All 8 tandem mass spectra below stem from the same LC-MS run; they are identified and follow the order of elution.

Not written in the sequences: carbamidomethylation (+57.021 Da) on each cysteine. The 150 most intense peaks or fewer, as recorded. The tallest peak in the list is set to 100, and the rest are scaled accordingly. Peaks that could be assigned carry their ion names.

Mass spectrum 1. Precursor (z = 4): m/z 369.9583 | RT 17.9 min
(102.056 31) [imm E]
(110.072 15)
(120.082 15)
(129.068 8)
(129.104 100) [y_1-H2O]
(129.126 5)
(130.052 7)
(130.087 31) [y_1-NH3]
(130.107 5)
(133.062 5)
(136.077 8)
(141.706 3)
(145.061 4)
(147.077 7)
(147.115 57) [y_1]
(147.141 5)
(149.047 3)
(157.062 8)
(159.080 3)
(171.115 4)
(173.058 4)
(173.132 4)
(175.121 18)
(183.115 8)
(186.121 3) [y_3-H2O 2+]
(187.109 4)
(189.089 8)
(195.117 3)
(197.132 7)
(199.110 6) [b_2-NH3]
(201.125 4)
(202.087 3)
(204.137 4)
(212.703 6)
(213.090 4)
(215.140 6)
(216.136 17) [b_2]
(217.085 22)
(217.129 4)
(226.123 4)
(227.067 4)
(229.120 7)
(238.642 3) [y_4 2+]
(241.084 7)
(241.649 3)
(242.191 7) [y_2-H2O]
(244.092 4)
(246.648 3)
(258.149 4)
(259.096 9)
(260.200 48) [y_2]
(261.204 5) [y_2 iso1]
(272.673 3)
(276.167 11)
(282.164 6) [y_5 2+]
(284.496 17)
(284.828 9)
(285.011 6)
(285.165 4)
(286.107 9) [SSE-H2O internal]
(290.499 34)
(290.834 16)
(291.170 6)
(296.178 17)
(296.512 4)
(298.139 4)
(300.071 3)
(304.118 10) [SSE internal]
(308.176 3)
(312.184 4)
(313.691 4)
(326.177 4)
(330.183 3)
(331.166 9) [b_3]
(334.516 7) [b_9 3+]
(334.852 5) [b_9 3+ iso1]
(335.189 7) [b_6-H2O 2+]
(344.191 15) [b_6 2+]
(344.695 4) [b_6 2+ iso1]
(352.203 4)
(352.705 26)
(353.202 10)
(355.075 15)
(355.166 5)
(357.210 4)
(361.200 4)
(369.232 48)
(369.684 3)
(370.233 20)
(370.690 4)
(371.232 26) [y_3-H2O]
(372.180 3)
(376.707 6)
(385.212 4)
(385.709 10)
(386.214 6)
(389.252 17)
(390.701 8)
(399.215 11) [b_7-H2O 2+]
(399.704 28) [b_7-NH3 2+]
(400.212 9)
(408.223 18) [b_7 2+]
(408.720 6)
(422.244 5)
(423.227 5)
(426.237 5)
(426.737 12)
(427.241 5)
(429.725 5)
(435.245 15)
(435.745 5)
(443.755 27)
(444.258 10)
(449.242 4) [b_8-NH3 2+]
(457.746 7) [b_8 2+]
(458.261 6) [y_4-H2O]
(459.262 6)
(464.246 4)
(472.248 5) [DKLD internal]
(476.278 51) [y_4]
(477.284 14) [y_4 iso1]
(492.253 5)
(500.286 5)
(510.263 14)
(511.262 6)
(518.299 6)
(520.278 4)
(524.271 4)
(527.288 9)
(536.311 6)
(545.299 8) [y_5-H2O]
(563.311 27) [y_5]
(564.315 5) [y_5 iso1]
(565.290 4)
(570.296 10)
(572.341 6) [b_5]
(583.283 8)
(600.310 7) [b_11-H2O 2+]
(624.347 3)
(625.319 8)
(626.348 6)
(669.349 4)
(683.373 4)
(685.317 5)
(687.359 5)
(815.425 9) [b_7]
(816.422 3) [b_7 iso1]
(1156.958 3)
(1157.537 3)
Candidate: SKDKLDQVSSEIK
Confidence: 99%
Could also be: n/a

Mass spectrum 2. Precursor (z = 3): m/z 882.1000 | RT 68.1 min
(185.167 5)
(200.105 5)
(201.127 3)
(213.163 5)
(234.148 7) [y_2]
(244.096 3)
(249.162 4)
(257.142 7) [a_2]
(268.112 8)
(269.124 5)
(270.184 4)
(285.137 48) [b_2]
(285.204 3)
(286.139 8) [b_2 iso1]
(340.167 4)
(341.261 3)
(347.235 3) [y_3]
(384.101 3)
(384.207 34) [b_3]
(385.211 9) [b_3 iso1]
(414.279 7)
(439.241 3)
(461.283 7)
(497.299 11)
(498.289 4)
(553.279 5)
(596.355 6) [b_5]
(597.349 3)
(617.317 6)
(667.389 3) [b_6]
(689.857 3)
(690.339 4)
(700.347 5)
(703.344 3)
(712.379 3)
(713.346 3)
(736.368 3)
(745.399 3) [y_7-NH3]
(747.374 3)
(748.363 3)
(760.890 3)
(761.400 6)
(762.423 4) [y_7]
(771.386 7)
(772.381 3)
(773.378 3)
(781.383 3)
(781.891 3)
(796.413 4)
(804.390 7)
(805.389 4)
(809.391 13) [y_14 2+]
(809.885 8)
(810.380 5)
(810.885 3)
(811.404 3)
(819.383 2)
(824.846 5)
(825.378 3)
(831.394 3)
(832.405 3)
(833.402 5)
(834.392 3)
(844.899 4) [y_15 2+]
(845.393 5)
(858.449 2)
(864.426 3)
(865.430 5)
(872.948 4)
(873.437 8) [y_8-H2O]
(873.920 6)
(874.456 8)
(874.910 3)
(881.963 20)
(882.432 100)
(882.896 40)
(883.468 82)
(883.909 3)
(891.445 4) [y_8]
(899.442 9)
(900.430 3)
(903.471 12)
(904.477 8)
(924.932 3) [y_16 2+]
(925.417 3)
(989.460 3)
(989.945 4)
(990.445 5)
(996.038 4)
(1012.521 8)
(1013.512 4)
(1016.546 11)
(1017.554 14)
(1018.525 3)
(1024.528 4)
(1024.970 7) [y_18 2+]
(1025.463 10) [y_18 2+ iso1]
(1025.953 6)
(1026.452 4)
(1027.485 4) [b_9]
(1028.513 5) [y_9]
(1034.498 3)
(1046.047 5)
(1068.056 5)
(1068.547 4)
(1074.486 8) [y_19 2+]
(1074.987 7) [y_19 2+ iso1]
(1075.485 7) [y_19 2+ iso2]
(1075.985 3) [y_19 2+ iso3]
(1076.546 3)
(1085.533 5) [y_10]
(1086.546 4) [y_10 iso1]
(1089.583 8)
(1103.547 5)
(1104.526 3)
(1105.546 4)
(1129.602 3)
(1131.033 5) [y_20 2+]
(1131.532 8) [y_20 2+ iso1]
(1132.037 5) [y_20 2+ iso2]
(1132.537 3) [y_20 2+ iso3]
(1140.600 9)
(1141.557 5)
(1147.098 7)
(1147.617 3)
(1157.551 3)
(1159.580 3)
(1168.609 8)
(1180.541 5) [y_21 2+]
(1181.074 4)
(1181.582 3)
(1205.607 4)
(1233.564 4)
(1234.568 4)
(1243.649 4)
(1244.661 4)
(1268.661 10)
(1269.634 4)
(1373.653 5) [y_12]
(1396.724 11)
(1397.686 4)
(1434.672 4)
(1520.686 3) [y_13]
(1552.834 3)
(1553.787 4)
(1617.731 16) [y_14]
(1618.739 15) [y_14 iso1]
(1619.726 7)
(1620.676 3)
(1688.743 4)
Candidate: FHVIVAECAPFCQGHEMAVNLSK
Confidence: 99%
Could also be: n/a

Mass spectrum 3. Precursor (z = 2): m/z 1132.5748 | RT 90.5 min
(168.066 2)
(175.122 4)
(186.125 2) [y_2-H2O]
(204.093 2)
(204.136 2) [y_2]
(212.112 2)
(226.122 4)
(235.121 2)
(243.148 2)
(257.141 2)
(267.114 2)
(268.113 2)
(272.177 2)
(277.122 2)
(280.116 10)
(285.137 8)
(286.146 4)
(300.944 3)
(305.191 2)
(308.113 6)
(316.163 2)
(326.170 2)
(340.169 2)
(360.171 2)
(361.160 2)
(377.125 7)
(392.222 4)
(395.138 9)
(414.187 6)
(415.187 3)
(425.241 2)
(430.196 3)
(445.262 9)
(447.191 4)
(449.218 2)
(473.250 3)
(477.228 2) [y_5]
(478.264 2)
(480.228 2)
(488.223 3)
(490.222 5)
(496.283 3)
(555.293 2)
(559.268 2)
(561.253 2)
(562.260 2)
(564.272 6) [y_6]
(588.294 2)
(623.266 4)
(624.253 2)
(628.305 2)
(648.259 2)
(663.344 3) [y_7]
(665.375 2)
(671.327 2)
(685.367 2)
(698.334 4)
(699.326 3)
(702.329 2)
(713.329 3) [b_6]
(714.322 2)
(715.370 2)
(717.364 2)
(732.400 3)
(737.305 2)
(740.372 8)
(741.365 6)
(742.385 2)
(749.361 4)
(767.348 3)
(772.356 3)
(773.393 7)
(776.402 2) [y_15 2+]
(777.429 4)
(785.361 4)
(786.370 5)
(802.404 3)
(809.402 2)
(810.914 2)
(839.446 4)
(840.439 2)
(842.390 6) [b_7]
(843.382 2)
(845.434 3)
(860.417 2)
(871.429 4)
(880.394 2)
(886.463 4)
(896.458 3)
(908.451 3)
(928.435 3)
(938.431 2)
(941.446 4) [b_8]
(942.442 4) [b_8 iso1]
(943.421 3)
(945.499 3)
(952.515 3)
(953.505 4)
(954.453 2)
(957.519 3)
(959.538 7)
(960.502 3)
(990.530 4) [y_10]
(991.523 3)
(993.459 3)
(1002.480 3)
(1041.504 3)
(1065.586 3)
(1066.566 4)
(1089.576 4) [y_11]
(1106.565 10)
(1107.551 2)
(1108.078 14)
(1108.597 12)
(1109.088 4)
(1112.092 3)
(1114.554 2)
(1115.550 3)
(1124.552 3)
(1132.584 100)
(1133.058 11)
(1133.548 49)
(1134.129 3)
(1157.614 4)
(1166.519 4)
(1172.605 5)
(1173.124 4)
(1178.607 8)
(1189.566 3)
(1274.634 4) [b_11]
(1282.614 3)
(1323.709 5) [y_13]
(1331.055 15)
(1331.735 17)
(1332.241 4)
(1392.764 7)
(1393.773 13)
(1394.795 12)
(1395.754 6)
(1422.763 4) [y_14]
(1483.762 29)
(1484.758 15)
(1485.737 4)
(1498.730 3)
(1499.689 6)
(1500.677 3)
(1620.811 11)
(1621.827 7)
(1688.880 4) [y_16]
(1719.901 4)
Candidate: AEFEVHEVYAVDVLVSSGEGK
Confidence: 90%
Could also be: n/a
Probable co-eluting peptide: CFSIDNPGYEPEVVAVHPGGDTVAIGGVDGNVR, 3+, precursor 1133.23. Ions: y_1 175.122, b_6 737.305, y_10 957.519, y_16 1483.762, y_18 1719.901

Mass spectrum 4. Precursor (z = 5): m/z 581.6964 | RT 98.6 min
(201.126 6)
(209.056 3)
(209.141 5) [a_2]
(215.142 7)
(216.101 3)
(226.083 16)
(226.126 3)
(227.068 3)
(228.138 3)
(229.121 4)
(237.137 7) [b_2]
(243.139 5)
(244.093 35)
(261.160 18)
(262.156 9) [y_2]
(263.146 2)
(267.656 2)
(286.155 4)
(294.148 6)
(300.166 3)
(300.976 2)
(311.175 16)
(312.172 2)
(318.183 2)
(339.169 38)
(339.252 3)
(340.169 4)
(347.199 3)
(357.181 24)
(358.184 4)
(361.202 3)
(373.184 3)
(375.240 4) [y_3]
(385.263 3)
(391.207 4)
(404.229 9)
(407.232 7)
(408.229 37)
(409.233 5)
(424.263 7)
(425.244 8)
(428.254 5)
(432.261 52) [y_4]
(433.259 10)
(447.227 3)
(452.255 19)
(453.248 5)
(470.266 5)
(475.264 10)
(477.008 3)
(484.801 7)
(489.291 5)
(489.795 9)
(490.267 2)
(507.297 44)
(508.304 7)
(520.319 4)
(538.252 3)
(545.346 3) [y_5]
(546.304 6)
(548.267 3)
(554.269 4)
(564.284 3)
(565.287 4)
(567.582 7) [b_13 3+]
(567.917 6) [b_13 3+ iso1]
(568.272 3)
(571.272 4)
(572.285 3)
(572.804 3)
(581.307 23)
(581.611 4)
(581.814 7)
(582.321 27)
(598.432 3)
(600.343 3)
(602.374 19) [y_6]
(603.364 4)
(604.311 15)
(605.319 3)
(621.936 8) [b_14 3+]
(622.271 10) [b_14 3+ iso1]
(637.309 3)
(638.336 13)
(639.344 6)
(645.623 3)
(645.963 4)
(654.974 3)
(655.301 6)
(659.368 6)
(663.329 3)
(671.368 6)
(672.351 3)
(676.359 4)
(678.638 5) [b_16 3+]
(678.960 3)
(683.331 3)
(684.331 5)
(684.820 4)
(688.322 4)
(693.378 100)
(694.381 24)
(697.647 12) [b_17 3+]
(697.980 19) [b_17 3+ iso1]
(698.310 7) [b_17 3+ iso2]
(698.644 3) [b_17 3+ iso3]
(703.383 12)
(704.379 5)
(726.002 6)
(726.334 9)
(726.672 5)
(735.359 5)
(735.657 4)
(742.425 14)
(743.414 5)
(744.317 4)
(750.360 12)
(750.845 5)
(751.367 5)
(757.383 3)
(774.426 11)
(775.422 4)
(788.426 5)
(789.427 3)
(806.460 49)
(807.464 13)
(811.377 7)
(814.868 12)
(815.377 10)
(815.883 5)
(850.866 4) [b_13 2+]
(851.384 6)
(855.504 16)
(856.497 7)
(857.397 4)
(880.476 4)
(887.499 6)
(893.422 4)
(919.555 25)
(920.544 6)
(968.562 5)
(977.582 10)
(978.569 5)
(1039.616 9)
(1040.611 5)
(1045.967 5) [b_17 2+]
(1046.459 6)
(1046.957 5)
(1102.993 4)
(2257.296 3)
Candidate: HVTSEQEWDKYCHYVAGLVGIGLSR
Confidence: 90%
Could also be: n/a

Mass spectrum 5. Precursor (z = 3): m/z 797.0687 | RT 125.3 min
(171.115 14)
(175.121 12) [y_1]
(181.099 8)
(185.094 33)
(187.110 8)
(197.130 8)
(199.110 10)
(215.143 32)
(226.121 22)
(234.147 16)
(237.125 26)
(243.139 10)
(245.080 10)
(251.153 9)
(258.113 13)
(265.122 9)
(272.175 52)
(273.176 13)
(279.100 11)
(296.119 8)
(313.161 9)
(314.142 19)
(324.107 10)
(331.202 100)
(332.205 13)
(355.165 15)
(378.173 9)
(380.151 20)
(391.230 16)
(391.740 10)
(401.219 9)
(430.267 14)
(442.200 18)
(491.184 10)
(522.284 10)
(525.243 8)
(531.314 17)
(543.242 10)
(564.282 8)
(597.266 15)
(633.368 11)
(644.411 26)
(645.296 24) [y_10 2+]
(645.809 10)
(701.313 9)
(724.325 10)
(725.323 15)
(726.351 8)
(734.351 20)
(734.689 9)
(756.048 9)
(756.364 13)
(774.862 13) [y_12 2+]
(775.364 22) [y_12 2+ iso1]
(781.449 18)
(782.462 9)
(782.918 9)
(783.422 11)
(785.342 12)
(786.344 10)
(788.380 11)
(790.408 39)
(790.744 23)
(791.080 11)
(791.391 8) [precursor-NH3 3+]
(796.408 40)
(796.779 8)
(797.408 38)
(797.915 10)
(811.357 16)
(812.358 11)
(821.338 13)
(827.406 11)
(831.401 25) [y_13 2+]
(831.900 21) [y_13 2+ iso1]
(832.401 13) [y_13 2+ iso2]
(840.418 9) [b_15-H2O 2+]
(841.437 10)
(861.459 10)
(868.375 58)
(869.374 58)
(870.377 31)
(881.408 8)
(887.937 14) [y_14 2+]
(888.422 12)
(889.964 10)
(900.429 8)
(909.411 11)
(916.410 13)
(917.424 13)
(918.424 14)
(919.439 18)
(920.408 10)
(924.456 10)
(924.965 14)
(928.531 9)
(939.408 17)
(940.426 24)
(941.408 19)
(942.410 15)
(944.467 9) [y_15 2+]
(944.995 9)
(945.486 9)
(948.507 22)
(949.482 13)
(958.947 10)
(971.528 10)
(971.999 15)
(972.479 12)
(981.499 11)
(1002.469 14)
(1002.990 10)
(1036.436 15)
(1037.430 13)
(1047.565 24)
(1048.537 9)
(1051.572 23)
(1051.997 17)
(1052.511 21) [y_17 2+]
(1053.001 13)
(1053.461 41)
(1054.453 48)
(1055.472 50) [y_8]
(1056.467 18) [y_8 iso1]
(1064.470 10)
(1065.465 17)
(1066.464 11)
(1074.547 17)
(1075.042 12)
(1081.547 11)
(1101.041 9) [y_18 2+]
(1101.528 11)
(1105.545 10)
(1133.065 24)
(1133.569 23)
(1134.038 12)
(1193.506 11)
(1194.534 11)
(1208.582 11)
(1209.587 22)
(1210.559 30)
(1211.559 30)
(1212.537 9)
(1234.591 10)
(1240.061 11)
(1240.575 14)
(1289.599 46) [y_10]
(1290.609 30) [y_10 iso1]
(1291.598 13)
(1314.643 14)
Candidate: STPTDLILCVPHLYSCLEDR
Confidence: 90%
Could also be: n/a
Probable co-eluting peptide: SPQETYDVYCYVDHLDGDVFHLTVPSK, 4+, precursor 796.88. Ions: b_2 185.094, y_2 234.147, y_3 331.202, y_4 430.267, y_5 531.314, b_5 543.242, b_7 821.338, b_8 920.408, y_8 928.531

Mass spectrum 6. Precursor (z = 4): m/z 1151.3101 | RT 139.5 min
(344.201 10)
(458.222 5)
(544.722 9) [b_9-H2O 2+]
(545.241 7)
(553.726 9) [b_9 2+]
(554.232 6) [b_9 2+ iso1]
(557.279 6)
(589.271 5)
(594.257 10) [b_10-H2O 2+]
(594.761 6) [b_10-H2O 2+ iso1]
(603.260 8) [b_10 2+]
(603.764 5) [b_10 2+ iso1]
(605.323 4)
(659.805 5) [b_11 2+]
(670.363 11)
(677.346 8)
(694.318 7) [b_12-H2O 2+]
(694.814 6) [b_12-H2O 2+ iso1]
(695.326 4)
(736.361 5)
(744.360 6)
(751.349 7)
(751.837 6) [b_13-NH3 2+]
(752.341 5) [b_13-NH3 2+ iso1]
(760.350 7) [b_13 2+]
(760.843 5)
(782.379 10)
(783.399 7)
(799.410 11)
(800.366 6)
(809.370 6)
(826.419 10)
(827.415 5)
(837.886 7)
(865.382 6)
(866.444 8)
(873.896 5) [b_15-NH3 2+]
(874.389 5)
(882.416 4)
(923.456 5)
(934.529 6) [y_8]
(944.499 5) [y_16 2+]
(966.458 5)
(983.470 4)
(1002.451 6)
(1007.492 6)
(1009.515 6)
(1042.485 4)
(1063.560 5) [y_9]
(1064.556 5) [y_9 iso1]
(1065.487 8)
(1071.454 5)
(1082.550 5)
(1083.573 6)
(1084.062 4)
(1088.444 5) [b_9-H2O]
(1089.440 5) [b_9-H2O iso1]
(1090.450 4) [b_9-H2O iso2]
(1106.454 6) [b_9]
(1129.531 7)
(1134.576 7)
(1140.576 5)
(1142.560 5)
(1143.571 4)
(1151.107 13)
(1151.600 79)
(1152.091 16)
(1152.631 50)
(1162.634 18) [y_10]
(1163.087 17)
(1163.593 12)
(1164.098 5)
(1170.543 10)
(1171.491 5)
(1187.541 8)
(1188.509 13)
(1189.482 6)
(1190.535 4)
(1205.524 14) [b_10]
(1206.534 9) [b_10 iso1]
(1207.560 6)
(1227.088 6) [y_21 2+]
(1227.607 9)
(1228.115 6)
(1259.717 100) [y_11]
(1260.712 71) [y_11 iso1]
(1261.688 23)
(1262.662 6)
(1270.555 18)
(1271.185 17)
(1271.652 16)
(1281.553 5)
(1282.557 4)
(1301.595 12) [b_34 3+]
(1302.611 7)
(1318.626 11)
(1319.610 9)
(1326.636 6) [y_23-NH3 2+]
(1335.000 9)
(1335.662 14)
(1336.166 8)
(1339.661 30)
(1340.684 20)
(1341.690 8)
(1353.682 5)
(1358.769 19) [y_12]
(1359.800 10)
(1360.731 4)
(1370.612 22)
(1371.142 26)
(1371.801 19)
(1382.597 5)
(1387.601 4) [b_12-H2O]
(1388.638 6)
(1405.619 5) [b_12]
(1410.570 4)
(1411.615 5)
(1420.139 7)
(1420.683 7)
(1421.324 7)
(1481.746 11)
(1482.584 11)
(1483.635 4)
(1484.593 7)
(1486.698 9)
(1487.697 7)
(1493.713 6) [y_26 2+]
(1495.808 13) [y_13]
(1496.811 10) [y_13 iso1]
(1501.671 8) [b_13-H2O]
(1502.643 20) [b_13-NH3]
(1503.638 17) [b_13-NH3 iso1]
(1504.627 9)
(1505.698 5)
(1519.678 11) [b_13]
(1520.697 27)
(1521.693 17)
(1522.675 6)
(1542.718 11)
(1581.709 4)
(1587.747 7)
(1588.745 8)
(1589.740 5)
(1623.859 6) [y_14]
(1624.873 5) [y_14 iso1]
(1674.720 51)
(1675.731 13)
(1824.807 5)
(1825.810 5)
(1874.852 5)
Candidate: QGCHPFYESVISNPFVAESEGTYDTYQHVPVESFAEVLLR
Confidence: 90%
Could also be: n/a

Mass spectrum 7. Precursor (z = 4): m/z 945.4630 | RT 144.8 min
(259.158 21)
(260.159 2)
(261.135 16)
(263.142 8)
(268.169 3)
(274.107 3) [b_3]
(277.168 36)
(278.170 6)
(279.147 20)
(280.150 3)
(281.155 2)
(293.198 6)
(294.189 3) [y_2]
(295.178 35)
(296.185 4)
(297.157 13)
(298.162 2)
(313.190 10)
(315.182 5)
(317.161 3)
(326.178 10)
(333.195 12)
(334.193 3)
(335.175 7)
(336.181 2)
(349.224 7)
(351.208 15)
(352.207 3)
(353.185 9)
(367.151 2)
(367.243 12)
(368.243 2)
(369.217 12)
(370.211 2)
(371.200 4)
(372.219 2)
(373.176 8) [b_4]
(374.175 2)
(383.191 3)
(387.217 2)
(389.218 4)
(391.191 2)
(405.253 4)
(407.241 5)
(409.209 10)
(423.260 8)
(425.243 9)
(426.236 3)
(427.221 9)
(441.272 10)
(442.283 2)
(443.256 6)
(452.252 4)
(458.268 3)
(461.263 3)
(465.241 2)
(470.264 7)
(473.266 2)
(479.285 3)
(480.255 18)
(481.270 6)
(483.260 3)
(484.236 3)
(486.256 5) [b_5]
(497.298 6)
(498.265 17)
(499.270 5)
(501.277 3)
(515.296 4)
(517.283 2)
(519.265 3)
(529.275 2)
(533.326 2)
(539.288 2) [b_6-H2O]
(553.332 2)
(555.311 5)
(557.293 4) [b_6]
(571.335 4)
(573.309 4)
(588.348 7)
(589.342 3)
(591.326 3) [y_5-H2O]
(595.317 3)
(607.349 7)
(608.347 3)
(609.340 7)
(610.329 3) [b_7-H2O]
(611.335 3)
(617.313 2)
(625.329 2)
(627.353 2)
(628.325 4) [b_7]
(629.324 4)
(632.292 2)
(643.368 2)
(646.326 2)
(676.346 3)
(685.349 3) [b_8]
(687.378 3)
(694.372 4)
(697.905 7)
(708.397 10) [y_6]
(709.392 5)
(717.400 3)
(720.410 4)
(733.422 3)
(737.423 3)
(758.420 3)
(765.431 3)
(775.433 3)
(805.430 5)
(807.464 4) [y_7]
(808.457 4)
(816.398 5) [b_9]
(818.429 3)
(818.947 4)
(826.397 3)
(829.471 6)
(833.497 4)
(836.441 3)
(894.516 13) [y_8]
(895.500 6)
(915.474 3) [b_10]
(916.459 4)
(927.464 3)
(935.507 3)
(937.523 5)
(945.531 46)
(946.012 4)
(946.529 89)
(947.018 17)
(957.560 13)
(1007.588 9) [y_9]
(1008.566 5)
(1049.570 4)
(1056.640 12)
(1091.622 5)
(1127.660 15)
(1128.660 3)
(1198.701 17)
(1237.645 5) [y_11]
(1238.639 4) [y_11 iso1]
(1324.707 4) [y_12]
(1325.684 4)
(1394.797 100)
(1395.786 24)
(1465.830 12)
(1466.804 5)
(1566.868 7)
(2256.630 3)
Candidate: GSEVIAAGMVVNDWCAFCGLDTTSTELSVVESVFK
Confidence: 90%
Could also be: n/a

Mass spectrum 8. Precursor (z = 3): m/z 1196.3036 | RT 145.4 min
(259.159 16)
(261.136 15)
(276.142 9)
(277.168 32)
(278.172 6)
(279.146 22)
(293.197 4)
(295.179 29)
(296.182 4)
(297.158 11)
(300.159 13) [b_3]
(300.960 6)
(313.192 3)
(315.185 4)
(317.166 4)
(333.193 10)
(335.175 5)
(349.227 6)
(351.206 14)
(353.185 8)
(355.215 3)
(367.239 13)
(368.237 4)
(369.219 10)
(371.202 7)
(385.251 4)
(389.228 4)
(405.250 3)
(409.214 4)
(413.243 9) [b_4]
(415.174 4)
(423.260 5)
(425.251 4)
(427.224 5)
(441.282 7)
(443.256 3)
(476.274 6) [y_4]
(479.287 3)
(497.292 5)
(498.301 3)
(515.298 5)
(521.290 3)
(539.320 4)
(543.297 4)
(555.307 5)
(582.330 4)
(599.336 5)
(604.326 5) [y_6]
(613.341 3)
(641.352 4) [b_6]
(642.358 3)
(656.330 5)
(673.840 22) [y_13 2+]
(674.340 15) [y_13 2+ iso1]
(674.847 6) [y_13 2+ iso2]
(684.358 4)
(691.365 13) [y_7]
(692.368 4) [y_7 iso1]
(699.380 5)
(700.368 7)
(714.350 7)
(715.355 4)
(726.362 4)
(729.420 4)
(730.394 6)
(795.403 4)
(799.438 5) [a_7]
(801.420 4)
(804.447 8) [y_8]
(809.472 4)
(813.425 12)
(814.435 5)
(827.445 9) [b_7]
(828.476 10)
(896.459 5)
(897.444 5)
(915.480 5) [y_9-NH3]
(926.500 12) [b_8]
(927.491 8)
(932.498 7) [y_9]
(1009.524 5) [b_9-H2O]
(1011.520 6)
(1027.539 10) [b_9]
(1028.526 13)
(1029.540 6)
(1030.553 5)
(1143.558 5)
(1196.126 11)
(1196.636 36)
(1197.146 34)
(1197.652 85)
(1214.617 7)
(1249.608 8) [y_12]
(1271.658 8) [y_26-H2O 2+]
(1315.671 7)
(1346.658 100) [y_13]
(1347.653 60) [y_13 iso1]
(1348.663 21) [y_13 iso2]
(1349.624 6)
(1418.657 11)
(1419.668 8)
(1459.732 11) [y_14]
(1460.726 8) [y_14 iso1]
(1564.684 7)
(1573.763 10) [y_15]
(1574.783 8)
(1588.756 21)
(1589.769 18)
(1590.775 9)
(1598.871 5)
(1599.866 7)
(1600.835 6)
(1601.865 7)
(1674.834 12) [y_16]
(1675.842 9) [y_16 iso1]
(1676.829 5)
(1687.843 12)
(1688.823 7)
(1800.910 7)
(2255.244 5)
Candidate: IDALLDWVTSVGSSGGQLLTNLPGMEQLSGASLEK
Confidence: 90%
Could also be: n/a

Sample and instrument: The origin of the sample is Homo sapiens. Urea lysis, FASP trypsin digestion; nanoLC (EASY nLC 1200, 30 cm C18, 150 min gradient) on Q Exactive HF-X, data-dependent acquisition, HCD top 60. Digestion was done with trypsin. Fragmented by HCD.